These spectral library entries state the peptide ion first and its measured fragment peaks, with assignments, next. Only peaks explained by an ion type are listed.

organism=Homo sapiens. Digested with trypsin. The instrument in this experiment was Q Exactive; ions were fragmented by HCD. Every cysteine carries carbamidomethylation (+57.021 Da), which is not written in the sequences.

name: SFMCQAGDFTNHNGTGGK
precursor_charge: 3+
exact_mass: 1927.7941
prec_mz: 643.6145
peak_mz: [133.044, 147.115, 204.137, 207.115, 216.100, 235.112, 244.095, 261.160, 360.140, 419.228, 516.246, 516.754, 533.277, 602.779, 629.786, 638.298, 670.334, 693.322, 693.814, 702.332, 773.836, 782.352, 784.385, 847.870, 885.444, 1032.483, 1204.551, 1275.582]
RelativeIntensity: [8, 23, 5, 100, 8, 44, 19, 7, 6, 7, 6, 6, 13, 13, 6, 19, 10, 7, 22, 7, 6, 19, 12, 9, 12, 10, 16, 14]
ann: ["C(cam) immonium", "y1", "y2", "a2", "GTG internal", "b2", "AGD internal", "y3", "CQA internal", "y5", "y6-NH3", "y10++", "y6", "y12++", "y13-NH3++", "y13++", "y7", "y14-H2O++", "y14-NH3++", "y14++", "y15-NH3++", "y15++", "y8", "y16++", "y9", "y10", "y12", "y13"]
Confidence in the match: high

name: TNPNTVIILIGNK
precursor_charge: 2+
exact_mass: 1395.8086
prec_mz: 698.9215
peak_mz: [129.103, 130.088, 147.115, 188.106, 199.074, 216.100, 261.158, 295.143, 313.154, 318.183, 525.306, 544.354, 582.375, 582.866, 591.377, 657.437, 770.530, 869.592, 970.643, 1084.684, 1164.712, 1181.753]
RelativeIntensity: [74, 21, 62, 17, 17, 78, 14, 14, 48, 50, 23, 38, 55, 41, 70, 53, 100, 46, 57, 43, 13, 73]
ann: ["y1-H2O", "y1-NH3", "y1", "a2", "b2-NH3", "b2", "y2", "b3-H2O", "b3", "y3", "PNTVI internal", "y5", "y11-H2O++", "y11-NH3++", "y11++", "y6", "y7", "y8", "y9", "y10", "y11-NH3", "y11"]
Confidence in the match: high